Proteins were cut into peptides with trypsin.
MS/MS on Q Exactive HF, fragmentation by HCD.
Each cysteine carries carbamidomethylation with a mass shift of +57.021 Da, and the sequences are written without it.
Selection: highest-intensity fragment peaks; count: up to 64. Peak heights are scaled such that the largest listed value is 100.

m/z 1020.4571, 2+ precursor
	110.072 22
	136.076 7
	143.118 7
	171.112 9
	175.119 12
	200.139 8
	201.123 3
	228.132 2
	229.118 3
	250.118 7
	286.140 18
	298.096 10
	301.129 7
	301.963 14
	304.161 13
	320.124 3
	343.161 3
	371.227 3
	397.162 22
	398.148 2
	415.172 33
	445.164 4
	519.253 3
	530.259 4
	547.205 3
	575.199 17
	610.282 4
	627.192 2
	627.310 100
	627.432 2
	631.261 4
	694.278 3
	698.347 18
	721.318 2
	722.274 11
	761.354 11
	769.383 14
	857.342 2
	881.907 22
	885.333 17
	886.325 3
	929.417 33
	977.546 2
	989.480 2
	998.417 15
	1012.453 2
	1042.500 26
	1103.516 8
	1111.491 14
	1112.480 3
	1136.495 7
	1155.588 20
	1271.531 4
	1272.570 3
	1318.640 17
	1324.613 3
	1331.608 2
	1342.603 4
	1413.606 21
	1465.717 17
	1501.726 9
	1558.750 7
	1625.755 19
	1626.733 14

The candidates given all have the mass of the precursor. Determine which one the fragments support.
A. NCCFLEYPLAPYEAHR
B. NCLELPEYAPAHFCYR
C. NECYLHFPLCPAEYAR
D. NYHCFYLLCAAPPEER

D
How many b and y ions match? 1 for A, 1 for B, 1 for C and 21 for D.

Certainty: very strong
Interpreted peaks: imm(H) (110.072) | imm(Y) (136.076) | y_1 (175.119) | a_2 (250.118) | HC internal (298.096) | YH internal (301.129) | y_2 (304.161) | b_3-H2O (397.162) | b_3-NH3 (398.148) | b_3 (415.172) | HCF internal (445.164) | y_4 (530.259) | a_4 (547.205) | b_4 (575.199) | y_5-NH3 (610.282) | y_5 (627.310) | a_5 (694.278) | y_6 (698.347) | b_5 (722.274) | y_7 (769.383) | a_6 (857.342) | y_14++ (881.907) | b_6 (885.333) | y_8 (929.417) | b_7 (998.417) | y_9 (1042.500) | b_8 (1111.491) | y_10 (1155.588) | b_9 (1271.531) | y_11 (1318.640) | b_11 (1413.606) | y_12 (1465.717) | y_13 (1625.755)